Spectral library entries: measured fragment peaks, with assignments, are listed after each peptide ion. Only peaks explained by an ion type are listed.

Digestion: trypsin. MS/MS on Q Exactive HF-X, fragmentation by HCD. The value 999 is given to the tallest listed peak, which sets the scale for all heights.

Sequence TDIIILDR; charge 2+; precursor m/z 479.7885
158.094	40	y(1)-NH3
175.121	415	y(1)
189.089	220	a(2)
199.183	294	int. II-CO
201.126	108	int. DI-CO
217.085	596	b(2)
227.178	152	int. II
229.121	41	int. DI
273.123	52	y(2)-NH3
290.149	72	y(2)
302.174	43	a(3)
312.158	39	b(3)-H2O
330.169	363	b(3)
386.210	59	y(3)-NH3
403.235	280	y(3)
443.258	62	b(4)
516.320	979	y(4)
629.406	999	y(5)
742.491	434	y(6)
857.520	97	y(7)
Reliability: very high

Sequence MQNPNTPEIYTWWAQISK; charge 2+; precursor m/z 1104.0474
104.054	251	imm(M)
129.104	113	y(1)-H2O
136.077	80	imm(Y)
147.114	88	y(1)
212.106	299	int. NP
234.148	200	y(2)
243.082	143	b(2)-NH3
243.112	107	int. QN
260.110	768	b(2)
295.143	91	int. PNT-H2O
313.154	434	int. PNT
347.233	154	y(3)
357.128	100	b(3)-NH3
374.154	601	b(3)
427.199	186	int. NPNT
475.297	128	y(4)
546.334	218	y(5)
668.288	110	b(6)-H2O
669.272	155	b(6)-NH3
686.302	289	b(6)
732.414	277	y(6)
761.399	89	y(12)²⁺
802.916	84	y(13)-H2O²⁺
908.471	189	y(15)-H2O²⁺
917.474	280	y(15)²⁺
918.491	215	y(7)
965.485	77	y(16)-H2O²⁺
974.504	106	y(16)²⁺
1019.548	260	y(8)
1182.609	333	y(9)
1521.792	999	y(12)
1622.847	189	y(13)
1833.949	198	y(15)
Reliability: very high